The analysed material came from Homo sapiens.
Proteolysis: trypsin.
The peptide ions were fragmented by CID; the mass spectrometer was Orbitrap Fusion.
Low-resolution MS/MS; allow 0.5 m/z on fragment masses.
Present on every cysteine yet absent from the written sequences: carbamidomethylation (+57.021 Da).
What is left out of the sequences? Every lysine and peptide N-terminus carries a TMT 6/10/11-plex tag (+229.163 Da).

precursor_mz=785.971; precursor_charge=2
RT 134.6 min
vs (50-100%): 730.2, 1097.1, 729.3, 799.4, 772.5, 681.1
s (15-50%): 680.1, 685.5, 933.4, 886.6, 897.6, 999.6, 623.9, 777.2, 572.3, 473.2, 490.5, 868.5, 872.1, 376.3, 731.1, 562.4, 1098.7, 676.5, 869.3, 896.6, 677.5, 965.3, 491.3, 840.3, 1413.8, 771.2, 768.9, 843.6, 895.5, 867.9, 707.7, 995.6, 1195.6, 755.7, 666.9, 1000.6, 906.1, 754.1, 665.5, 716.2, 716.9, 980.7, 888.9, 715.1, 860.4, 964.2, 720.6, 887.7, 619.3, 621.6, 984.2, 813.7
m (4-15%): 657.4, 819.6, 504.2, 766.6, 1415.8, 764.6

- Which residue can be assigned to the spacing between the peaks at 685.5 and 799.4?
  The two peaks differ by 113.9; this matches asparagine (N), residue mass 114.0.

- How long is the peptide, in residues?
  The peptide is 10 residues long.

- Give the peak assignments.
  376.3 [y1], 473.2 [b2], 562.4 [y3], 572.3 [b3], 657.4 [a4 or y4-H2O], 685.5 [b4], 772.5 [y5], 777.2 [p-H2O++], 799.4 [b5], 886.6 [y6], 887.7 [y6 isotope], 896.6 [b6], 999.6 [y7], 1000.6 [y7 isotope], 1098.7 [y8], 1195.6 [b9]

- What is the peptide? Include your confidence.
  GWVINPLGEK - 99%

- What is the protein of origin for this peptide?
  Anion exchange protein 2 (SLC4A2, P04920), residues 977 to 986.